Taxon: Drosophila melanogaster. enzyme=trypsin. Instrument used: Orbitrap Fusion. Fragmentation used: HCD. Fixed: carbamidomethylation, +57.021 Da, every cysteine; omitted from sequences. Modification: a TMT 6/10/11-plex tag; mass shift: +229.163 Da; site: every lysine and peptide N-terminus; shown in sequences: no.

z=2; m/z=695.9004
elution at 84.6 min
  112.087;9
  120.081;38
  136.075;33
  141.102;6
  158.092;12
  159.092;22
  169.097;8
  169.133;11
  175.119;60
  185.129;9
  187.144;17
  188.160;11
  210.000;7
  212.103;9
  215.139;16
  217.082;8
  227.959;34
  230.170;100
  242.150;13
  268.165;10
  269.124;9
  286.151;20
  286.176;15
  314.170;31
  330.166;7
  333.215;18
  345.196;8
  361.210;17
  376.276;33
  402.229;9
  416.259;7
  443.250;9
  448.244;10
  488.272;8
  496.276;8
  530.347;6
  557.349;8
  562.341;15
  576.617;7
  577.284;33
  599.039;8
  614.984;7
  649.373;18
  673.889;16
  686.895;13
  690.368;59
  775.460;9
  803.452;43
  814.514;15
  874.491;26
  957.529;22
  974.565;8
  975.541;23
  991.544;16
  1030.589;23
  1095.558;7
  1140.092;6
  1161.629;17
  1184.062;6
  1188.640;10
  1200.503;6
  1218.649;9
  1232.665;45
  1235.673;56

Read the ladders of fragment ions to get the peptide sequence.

Precursor m/z 695.9004 at 2+ works out to 1389.786 Da neutral mass.

Beginning at water plus a proton (19.018), read the y ions from the C-terminus:
y1 175.119: +156.101 = R
y3 416.259: +241.140 = a gap that could be L/I + Q
y? 814.514: +398.255 = a stretch that the mass alone does not identify
y? 1030.589: +216.075 = a gap that could be D + T, or E + S
The last y ion falls 360.20 short of MH+, which corresponds to M with the terminal +229.16

b series | from N-terminus | start H+ (1.007):
b1 361.210: +360.203 = M with the terminal +229.16
b2 448.244: +87.034 = S
b3 577.284: +129.040 = E
b4 690.368: +113.084 = L/I
b5 803.452: +113.084 = L/I
b6 874.491: +71.039 = A
b7 975.541: +101.050 = T
Difference between MH+ less water and the last b ion: 397.24 = a stretch that the mass alone does not identify

From these steps alone: MSELLAT<241.140>R. I and L are not distinguished.

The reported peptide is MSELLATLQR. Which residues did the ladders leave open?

LQ weighs 241.143, for the gap of 241.140.
Its calculated mass is 1389.785 Da, and the precursor gives 1389.786.

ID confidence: 99%
Ion assignments:
  112.09 R-NH3 immonium
  158.09 y1-NH3
  175.12 y1
  230.17 tag ion
  268.17 internal-LAT-H2O
  286.15 y2-NH3
  286.18 internal-LAT
  330.17 internal-SEL
  333.22 a1
  361.21 b1
  416.26 y3
  443.25 internal-SELL
  448.24 b2
  577.28 b3
  686.90 precursor-H2O^2
  690.37 b4
  775.46 a5
  803.45 b5
  814.51 y7
  874.49 b6
  957.53 b7-H2O
  975.54 b7
  1030.59 y9